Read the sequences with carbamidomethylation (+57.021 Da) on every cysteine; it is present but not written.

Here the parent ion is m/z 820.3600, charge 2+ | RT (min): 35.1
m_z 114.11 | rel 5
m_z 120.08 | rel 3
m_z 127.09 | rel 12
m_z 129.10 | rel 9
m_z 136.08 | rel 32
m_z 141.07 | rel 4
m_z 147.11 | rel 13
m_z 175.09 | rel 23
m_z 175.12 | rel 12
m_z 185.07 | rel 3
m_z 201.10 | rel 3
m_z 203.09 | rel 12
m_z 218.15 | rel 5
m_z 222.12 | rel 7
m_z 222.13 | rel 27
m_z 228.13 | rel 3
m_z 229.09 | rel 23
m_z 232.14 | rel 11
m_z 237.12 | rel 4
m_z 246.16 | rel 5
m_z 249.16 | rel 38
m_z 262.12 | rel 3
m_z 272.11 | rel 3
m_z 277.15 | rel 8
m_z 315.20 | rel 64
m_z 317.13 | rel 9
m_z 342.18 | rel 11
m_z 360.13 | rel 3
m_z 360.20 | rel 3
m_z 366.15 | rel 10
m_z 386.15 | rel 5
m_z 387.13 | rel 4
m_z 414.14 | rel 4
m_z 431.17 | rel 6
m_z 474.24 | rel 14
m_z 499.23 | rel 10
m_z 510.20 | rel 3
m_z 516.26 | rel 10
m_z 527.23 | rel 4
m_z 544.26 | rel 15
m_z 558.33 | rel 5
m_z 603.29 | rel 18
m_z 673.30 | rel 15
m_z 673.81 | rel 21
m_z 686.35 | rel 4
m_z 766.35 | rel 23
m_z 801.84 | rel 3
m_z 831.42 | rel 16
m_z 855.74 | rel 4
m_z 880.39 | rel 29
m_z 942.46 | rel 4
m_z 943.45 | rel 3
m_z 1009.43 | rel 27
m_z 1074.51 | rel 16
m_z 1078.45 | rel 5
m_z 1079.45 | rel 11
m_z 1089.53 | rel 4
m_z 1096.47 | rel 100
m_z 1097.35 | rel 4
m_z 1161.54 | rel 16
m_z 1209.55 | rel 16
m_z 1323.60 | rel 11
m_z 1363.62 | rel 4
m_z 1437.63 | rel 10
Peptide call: AMNNLSENYENQGR (99%)
Mods: none; Monoisotopic mass: 1638.7056 Da; Matched intensity: 54%; Taxon: Homo sapiens; Residues the ladder does not order: A1-M2
Fragment annotation:
  136.08 immonium Y
  175.09 a2
  175.12 y1
  185.07 b2-H2O
  201.10 internal NN-CO
  203.09 b2
  228.13 internal NL
  229.09 internal NN
  232.14 y2
  317.13 b3
  342.18 internal NNL
  360.13 internal MNN
  360.20 y3
  414.14 b4-NH3
  431.17 b4
  474.24 y4
  516.26 a5
  527.23 b5-NH3
  544.26 b5
  603.29 y5
  766.35 y6
  880.39 y7
  1009.43 y8
  1078.45 y9-H2O
  1096.47 y9
  1209.55 y10
  1323.60 y11
  1437.63 y12

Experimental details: The sample is from Homo sapiens. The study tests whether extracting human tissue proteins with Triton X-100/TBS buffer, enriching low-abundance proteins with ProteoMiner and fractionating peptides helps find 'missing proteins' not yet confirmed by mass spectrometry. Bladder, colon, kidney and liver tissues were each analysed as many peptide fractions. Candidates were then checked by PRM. Sample details: material: kidney tissue; method: LC-MS/MS, Q Exactive HF. Fragmentation was carried out by HCD.